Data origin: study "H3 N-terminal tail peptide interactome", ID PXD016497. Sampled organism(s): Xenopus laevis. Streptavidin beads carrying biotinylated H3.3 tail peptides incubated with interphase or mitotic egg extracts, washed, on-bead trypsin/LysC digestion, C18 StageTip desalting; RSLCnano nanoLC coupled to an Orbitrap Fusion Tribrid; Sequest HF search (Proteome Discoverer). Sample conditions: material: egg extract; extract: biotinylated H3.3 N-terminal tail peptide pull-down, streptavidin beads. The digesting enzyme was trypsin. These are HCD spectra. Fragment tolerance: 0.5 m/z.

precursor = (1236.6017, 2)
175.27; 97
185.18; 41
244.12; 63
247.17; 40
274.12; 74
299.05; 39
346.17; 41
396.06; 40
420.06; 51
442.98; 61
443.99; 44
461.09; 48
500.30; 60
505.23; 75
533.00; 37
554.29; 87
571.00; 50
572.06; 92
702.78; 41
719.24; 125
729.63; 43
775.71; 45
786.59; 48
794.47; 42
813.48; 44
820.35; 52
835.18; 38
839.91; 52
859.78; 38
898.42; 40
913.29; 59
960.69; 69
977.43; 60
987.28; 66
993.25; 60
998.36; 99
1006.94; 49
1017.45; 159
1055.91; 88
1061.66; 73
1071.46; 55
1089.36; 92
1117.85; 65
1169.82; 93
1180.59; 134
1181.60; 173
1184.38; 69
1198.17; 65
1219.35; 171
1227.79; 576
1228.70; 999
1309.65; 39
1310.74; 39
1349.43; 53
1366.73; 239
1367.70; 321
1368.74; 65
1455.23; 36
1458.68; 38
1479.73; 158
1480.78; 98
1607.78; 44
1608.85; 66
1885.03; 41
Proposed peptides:
- QNCDQFEKLGEYGFQNALIVR: very high, 99%
Modifications: none; Calculated monoisotopic mass: 2471.1903 Da; Matched intensity: 40%; Cleavages seen: 13 of 20; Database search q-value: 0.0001; Taxon: Bos taurus; Precursor neutral mass: 2471.189 Da; Residues whose order the peaks leave open: Q1-C3, Q5-E7, Q15-A17
Assigned peaks: 175.27 [y1] | 274.12 [y2] | 346.17 [b3] | 442.98 [b4-H2O] | 461.09 [b4] | 500.30 [y4] | 554.29 [y5-NH3] | 571.00 [b5-H2O] | 572.06 [b5-NH3] | 719.24 [b6-NH3] | 813.48 [y7] | 960.69 [y8] | 993.25 [b8] | 1017.45 [y9] | 1089.36 [b9-NH3] | 1180.59 [y10] | 1227.79 [parent-H2O^2] | 1309.65 [y11] | 1310.74 [y11 M+1] | 1366.73 [y12] | 1479.73 [y13] | 1480.78 [y13 M+1] | 1607.78 [y14]